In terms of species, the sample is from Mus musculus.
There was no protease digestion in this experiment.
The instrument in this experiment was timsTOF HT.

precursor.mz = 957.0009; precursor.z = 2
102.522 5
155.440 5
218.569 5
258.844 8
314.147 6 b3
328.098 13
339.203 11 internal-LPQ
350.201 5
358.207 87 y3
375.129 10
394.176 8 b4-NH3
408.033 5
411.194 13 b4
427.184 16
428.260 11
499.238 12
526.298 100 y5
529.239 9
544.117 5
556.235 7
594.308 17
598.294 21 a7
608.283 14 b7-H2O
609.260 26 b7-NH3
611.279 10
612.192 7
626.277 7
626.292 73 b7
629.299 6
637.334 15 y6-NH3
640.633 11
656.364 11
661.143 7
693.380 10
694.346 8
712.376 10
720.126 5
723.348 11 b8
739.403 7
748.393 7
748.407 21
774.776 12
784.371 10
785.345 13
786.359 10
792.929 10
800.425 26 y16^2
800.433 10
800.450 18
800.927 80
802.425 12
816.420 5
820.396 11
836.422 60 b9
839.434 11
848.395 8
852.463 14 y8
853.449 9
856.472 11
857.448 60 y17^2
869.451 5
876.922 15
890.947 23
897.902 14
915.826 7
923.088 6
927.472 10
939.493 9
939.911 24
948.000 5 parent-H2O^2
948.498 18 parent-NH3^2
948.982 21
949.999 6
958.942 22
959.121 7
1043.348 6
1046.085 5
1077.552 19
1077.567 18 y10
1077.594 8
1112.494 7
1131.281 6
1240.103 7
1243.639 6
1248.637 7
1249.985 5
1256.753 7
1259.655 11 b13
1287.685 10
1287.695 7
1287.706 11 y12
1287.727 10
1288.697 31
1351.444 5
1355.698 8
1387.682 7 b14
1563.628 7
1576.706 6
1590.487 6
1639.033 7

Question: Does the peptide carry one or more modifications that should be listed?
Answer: No, none to report.

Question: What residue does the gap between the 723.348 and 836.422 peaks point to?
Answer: The gap equals 113.074 and corresponds to leucine or isoleucine (L/I), which has a residue mass of 113.084.

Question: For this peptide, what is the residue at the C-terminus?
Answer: Asparagine [N].

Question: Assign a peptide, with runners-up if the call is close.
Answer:
* AQNPSGAPLPQPTQPAPKN (confidence 99%)